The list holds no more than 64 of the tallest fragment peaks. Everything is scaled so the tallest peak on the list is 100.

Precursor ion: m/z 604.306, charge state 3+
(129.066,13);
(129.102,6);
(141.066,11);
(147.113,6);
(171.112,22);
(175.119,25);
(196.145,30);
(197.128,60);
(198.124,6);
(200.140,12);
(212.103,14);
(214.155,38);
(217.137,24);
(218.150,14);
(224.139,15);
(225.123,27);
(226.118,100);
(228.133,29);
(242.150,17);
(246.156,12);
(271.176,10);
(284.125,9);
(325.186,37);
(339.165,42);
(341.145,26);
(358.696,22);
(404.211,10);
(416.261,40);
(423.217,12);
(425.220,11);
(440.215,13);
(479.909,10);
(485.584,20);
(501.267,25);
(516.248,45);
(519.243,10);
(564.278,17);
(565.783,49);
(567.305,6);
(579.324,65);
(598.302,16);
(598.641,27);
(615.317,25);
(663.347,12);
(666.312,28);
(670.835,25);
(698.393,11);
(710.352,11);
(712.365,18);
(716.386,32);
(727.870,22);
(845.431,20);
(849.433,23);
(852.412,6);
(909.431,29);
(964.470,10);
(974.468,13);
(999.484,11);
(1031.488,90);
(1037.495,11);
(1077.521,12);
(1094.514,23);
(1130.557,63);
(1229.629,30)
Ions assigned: 175.119 -> y1, 246.156 -> y2, 416.261 -> y4, 579.324 -> y5, 716.386 -> y6, 358.696 -> y6^2, 845.431 -> y7, 423.217 -> y7^2, 974.468 -> y8, 1031.488 -> y9, 516.248 -> y9^2, 1130.557 -> y10, 565.783 -> y10^2, 1229.629 -> y11, 615.317 -> y11^2, 727.870 -> y13^2, 485.584 -> y13^3, 242.150 -> b2, 670.835 -> y12-NH3^2, 224.139 -> b2-H2O, 225.123 -> b2-NH3, 339.165 -> b3-H2O, 564.278 -> b5-H2O, 663.347 -> b6-H2O, 1077.521 -> b10-H2O, 214.155 -> a2, 598.302 -> precursor-H2O^3, 171.112 -> AV internal, 198.124 -> PQ-CO internal, 200.140 -> QV-CO internal, 226.118 -> PQ internal, 228.133 -> QV internal, 325.186 -> PQV internal, 341.145 -> DPQ internal, 440.215 -> DPQV internal, 598.641 -> precursor-H2O^3 iso1
Suggested sequence: QLDPQVVGEEHYAVAR (0.99)
Mods: none | Molecular formula: C79H123N23O26 | Calculated mass: 1809.9010 Da | Cleavages seen: 12 of 15 | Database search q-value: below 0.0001

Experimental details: Digest: trypsin. Run on Q Exactive.